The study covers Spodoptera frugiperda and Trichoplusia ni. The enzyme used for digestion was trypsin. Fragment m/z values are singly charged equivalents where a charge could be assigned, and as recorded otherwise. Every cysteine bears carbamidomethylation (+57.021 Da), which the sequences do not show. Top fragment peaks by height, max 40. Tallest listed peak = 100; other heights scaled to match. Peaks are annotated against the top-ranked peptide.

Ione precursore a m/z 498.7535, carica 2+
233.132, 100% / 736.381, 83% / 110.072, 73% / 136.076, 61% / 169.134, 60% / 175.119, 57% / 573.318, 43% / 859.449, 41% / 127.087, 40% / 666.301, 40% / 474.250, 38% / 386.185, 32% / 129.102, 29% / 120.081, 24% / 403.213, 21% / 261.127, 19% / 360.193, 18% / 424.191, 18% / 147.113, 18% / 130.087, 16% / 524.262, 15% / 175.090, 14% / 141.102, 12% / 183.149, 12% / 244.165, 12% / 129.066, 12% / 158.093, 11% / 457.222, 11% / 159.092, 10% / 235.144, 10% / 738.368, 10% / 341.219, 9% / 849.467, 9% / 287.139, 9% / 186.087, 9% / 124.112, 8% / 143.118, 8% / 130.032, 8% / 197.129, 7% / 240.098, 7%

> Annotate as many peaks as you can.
[(175.119, "y(1)"), (403.213, "y(3)"), (474.250, "y(4)"), (573.318, "y(5)"), (736.381, "y(6)"), (849.467, "y(7)"), (261.127, "b(2)"), (424.191, "b(3)"), (158.093, "y(1)-17"), (386.185, "y(3)-17"), (457.222, "y(4)-17"), (197.129, "b(2)-64"), (360.193, "b(3)-64"), (233.132, "a(2)"), (136.076, "Y immonium")]

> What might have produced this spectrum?
M[+15.9949]IYVAPMR (secure, 99%)